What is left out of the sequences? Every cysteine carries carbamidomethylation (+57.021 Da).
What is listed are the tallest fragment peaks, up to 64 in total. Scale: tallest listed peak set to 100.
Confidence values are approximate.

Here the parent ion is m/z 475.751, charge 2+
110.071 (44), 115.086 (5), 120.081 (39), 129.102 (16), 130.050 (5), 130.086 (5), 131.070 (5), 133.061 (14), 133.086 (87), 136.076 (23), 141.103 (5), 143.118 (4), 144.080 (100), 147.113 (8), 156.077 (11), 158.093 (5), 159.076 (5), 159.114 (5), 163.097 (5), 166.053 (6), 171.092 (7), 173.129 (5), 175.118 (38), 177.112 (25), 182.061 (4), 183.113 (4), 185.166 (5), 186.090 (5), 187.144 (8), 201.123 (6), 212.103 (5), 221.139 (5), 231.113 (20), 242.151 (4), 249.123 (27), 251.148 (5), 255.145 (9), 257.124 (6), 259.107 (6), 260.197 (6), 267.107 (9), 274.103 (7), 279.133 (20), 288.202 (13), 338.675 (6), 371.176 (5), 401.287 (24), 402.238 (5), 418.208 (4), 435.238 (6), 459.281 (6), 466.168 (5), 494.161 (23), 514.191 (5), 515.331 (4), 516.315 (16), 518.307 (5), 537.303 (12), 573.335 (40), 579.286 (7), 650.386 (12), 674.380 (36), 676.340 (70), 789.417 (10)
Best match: EFTGDILR
How sure: firm, 99%
Calculated monoisotopic mass: 949.4869 Da
Intensity explained: 27%
Order not shown by the fragments: E1-F2
Peak annotations:
m/z 573.335: y5+
m/z 120.081: immonium F
m/z 175.118: y1+
m/z 674.380: y6+
m/z 249.123: a2+
m/z 401.287: y3+
m/z 516.315: y4+
m/z 288.202: y2+
m/z 274.103: TGD internal
m/z 259.107: b2-H2O+
m/z 158.093: y1-NH3+

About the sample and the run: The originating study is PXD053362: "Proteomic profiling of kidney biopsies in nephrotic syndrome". The sample material stems from Homo sapiens. The proteins had been digested by trypsin. Precursors were fragmented using HCD; instrument: Orbitrap Exploris 480.